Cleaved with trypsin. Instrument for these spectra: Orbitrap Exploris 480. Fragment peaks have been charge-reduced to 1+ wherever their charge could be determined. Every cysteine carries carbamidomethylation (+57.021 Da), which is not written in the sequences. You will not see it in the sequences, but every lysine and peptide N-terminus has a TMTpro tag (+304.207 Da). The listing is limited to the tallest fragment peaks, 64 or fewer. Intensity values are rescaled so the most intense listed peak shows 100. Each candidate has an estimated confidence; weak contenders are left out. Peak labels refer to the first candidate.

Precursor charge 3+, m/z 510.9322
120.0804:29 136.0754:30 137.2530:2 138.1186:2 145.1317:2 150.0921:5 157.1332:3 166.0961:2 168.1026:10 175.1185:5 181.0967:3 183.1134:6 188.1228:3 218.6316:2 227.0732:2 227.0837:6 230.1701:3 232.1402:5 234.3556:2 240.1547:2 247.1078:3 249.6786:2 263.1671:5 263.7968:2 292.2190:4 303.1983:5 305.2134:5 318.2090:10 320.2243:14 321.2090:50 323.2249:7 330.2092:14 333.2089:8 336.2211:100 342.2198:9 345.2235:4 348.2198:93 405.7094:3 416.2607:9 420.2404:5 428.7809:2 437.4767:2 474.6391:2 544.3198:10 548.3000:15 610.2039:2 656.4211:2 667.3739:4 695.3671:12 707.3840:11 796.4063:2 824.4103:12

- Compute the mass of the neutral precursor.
  Multiplying (m/z − 1.00728) by 3 gives a neutral mass of 1529.775 Da.

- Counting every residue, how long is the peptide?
  Number of residues: 11.

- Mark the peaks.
  y(1) at 175.12, y(2) at 232.14, y(3) at 345.22, y(4) at 416.26, y(5) at 544.32, y(6) at 707.38, b(1) at 420.24, b(3) at 548.30, b(4) at 695.37, b(5) at 824.41, a(4) at 667.37, imm(F) at 120.08, imm(Y) at 136.08, intact tag at 305.21

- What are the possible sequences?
  DAGFEYQAIGR
Probability: 99%
Close rivals: none